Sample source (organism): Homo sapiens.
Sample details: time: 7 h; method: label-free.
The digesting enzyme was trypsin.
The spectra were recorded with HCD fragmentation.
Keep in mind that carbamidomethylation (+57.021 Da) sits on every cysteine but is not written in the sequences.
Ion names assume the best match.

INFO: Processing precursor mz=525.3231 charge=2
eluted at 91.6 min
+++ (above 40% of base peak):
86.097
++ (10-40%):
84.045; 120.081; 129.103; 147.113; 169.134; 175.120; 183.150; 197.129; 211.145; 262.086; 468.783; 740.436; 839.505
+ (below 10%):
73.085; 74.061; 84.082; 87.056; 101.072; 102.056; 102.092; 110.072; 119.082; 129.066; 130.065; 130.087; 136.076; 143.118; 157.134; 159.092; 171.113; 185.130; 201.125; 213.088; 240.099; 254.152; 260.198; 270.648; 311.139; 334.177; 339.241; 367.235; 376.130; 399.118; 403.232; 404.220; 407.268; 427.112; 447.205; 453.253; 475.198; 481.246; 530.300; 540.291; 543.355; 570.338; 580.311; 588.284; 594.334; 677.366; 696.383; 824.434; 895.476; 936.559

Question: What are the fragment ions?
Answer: 86.097 is immonium L/I | 169.134 is int(PV-CO) | 740.436 is y6 | 468.783 is y8++ | 839.505 is y7 | 120.081 is immonium F | 129.103 is y1-H2O | 147.113 is y1 | 183.150 is a2 | 211.145 is b2 | 197.129 is int(PV) | 84.082 is immonium K-NH3 | 130.087 is y1-NH3 | 334.177 is int(GLY) | 481.246 is int(GLYF) | 136.076 is immonium Y | 407.268 is y3 | 677.366 is int(PVGLYF) | 260.198 is y2 | 936.559 is y8 | 367.235 is b4 | 143.118 is int(GL-CO) | 254.152 is int(PVG) | 311.139 is int(YF) | 339.241 is a4 | 171.113 is int(GL) | 530.300 is int(PVGLY)

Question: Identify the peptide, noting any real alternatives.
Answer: LPVGLYFIK
Estimated confidence: confident, 99%

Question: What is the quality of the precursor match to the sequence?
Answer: Calculation gives m/z 525.3233, hence an error of -0.4 ppm.

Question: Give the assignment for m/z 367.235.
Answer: That's b4 at m/z 367.235, in other words the first 4 residues (LPVG), charge 1+.

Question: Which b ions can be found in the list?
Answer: b2 and b4.

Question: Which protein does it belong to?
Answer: Integrin alpha-4 (ITGA4, P13612), residues 679 to 687.